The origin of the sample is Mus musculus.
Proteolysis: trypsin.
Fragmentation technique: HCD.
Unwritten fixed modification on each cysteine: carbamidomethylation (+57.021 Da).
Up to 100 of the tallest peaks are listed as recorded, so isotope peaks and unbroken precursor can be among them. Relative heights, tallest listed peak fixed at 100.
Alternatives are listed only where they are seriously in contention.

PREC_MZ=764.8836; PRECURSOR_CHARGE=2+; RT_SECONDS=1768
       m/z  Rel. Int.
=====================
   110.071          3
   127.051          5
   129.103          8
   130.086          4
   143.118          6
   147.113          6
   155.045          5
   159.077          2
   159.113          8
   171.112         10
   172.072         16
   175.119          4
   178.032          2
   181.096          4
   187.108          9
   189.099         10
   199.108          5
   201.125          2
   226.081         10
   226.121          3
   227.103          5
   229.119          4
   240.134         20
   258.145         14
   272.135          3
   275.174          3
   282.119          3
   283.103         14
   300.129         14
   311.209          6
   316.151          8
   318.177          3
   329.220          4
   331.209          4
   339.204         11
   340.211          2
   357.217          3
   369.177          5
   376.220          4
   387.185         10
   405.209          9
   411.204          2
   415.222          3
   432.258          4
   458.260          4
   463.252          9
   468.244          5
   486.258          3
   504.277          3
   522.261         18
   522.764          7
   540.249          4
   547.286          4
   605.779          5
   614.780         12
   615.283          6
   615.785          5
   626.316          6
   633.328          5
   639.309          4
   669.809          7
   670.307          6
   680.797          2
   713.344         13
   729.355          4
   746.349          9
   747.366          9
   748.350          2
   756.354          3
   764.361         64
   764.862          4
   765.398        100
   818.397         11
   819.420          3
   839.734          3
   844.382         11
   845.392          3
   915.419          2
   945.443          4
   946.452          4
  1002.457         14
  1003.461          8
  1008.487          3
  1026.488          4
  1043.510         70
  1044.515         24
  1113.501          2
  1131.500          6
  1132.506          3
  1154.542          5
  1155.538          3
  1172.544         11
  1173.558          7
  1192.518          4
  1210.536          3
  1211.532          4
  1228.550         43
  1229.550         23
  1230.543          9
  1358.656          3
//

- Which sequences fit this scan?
  VASVEPQGQEVSGNK
ID confidence: 99%

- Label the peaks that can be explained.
  129.10 y1-H2O | 130.09 y1-NH3 | 143.12 a2 | 147.11 y1 | 171.11 b2 | 240.13 b3-H2O | 258.15 b3 | 316.15 int. SVE | 318.18 y3 | 329.22 a4 | 339.20 b4-H2O | 357.22 b4 | 387.19 int. ASVE | 405.21 y4 | 458.26 a5 | 468.24 b5-H2O | 486.26 b5 | 504.28 y5 | 522.26 y10++ | 522.76 y10++ 13C | 633.33 y6 | 639.31 int. PQGQEV | 818.40 y8 | 946.45 y9 | 1026.49 y10-NH3 | 1043.51 y10 | 1044.52 y10 13C | 1154.54 y11-H2O | 1155.54 y11-H2O 13C | 1172.54 y11 | 1173.56 y11 13C | 1358.66 y13
Looks chimeric with: GNQPEGTMSYSTQK, charge 2, m/z 764.34; its peaks: 172.07 b2 | 300.13 b3 | 376.22 y3 | 463.25 y4 | 626.32 y5 | 713.34 y6 | 844.38 y7 | 1002.46 y9 | 1131.50 y10 | 1228.55 y11